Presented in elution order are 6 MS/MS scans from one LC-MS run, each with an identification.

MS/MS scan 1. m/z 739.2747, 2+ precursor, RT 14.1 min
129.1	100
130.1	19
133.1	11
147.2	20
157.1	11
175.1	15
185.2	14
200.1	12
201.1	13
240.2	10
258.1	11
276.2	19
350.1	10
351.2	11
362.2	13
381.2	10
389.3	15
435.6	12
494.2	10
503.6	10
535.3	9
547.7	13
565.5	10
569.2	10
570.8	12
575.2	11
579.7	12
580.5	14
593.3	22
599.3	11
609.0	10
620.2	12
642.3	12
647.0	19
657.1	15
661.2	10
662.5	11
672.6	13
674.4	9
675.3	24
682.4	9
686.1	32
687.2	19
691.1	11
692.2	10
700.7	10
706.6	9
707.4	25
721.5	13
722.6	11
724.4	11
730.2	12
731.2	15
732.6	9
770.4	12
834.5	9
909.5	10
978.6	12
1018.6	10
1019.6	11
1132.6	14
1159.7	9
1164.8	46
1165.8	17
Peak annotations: 147.2 is y1; 381.2 is y3; 770.4 is y6; 276.2 is b2; 129.1 is y1-H2O; 258.1 is b2-H2O; 133.1 is a1; 730.2 is prec-H2O++
First choice: C[Carbamidomethyl]DC[Carbamidomethyl]GSQLEM[Oxidation]SM[Oxidation]K
ID confidence: 0.99
Mods: carbamidomethylation on C1, carbamidomethylation on C3, oxidation on M9 and oxidation on M11
Formula: C54H92N16O24S4
Theoretical neutral mass: 1476.5353 Da
Mass error: -0.3 ppm
Matched intensity: 21%

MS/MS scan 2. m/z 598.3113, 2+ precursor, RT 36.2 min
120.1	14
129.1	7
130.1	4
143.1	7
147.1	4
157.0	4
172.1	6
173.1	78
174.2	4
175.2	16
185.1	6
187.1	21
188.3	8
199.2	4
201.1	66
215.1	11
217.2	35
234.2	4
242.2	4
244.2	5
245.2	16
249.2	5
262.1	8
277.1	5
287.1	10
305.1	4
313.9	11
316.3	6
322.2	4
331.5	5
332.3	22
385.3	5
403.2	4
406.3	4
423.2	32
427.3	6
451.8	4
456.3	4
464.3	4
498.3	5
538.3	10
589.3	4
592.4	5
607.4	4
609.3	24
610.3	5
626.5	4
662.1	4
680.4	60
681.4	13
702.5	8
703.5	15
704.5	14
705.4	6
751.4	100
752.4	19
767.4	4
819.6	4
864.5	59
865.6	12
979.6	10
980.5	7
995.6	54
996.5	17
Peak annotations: 175.2 is y1; 322.2 is y2; 423.2 is y3; 538.3 is y4; 609.3 is y5; 680.4 is y6; 751.4 is y7; 864.5 is y8; 995.6 is y9; 201.1 is b2; 332.3 is b3; 406.3 is y3-NH3; 592.4 is y5-NH3; 427.3 is b4-H2O; 173.1 is a2; 120.1 is imm. F; 610.3 is y5 iso1; 681.4 is y6 iso1; 752.4 is y7 iso1; 865.6 is y8 iso1; 996.5 is y9 iso1
First choice: SIMLAAADTFR
ID confidence: 0.99
Mods: none
Formula: C52H86N14O16S
Theoretical neutral mass: 1194.6067 Da
Mass error: +1.1 ppm
Matched intensity: 66%

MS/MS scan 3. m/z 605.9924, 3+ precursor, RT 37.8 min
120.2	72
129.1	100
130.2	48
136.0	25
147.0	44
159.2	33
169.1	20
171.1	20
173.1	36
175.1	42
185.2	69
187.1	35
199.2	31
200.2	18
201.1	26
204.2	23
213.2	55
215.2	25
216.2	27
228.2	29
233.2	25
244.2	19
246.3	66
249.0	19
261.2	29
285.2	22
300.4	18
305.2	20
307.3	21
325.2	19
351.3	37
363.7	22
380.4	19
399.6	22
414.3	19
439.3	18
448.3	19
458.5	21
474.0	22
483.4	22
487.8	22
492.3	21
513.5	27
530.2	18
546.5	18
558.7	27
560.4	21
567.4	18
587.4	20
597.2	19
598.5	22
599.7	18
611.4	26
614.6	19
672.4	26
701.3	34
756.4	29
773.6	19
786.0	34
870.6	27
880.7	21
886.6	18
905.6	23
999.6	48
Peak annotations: 147.0 is y1; 246.3 is y2; 905.6 is y7; 558.7 is y9++; 216.2 is b2; 701.3 is b6; 351.3 is b6++; 530.2 is b9++; 598.5 is b10++; 786.0 is b13++; 129.1 is y1-H2O; 399.6 is b7++ or b10+++; 120.2 is imm. F
First choice: TNEKIDPIFHFIDVK
ID confidence: 0.99
Mods: none
Formula: C85H130N20O24
Theoretical neutral mass: 1814.9567 Da
Mass error: -0.7 ppm
Matched intensity: 29%

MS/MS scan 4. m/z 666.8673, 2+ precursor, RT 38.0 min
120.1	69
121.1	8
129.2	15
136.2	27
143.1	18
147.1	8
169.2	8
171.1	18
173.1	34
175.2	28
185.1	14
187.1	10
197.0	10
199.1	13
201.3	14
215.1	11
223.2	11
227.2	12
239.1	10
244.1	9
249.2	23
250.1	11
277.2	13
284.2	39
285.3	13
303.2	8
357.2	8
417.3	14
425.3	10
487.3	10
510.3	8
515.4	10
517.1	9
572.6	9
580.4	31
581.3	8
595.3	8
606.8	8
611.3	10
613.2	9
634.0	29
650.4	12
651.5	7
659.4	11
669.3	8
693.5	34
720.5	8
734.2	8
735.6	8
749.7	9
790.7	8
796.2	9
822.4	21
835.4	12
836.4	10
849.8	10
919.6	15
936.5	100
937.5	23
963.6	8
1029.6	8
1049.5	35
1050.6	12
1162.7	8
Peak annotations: 175.2 is y1; 303.2 is y2; 417.3 is y3; 580.4 is y4; 693.5 is y5; 822.4 is y6; 936.5 is y7; 1049.5 is y8; 1162.7 is y9; 171.1 is b2; 284.2 is b3; 735.6 is b7-H2O; 143.1 is a2; 136.2 is imm. Y; 581.3 is y4 iso1; 937.5 is y7 iso1; 1050.6 is y8 iso1
First choice: GLLINEIYNQR
ID confidence: 0.99
Mods: none
Formula: C59H97N17O18
Theoretical neutral mass: 1331.7197 Da
Mass error: +0.2 ppm
Matched intensity: 42%

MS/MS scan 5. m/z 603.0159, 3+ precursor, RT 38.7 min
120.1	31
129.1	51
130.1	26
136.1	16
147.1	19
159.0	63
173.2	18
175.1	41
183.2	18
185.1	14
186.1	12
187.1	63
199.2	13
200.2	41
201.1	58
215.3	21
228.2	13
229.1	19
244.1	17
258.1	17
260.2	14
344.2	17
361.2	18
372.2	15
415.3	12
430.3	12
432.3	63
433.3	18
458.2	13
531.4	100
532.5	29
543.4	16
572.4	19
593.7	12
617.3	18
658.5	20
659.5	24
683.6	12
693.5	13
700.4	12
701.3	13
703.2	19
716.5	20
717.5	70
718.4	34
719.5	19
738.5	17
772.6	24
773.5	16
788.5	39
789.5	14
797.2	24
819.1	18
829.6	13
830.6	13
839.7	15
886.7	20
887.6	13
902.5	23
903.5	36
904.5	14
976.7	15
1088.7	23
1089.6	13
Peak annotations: 147.1 is y1; 244.1 is y2; 372.2 is y3; 572.4 is y5; 700.4 is y6; 797.2 is y14++; 215.3 is b2; 693.5 is b6; 129.1 is y1-H2O; 187.1 is a2
First choice: TILEHVIETAQSIKPK
ID confidence: 0.90
Mods: none
Formula: C81H139N21O25
Theoretical neutral mass: 1806.0251 Da
Mass error: +0.4 ppm
Matched intensity: 16%

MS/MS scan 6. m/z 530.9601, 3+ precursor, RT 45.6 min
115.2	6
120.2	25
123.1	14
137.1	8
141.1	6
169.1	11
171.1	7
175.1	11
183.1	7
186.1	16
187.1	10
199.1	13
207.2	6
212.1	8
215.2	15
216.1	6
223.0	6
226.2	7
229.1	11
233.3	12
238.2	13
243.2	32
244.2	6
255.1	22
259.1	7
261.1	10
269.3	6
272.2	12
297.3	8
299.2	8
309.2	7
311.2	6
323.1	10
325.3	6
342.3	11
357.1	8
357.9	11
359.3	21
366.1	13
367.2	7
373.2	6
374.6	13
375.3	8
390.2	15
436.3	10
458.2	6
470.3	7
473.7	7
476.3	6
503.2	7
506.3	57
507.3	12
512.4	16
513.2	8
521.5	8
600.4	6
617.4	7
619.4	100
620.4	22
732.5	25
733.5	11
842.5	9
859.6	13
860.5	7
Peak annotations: 175.1 is y1; 272.2 is y2; 359.3 is y3; 506.3 is y4; 619.4 is y5; 732.5 is y6; 243.2 is b2; 390.2 is b3; 503.2 is b4; 617.4 is b5; 859.6 is b7; 342.3 is y3-NH3; 600.4 is b5-NH3; 215.2 is a2; 120.2 is imm. F; 507.3 is y4 iso1; 620.4 is y5 iso1; 733.5 is y6 iso1
First choice: IEFLNNQIIFSPR
ID confidence: 0.99
Mods: none
Formula: C74H115N19O20
Theoretical neutral mass: 1589.8566 Da
Mass error: +1.2 ppm
Matched intensity: 49%

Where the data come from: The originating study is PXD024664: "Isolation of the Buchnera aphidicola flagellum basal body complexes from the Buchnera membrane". organism=Buchnera aphidicola str. APS (Acyrthosiphon pisum). Sample conditions: strain: APS (symbiont of Acyrthosiphon pisum); material: Buchnera cells isolated from pea aphids; host: Acyrthosiphon pisum line LSR1, 4th instar. Enzyme: trypsin. The data come from Orbitrap Fusion. Fragments were measured at unit resolution, so match them within 0.5 m/z.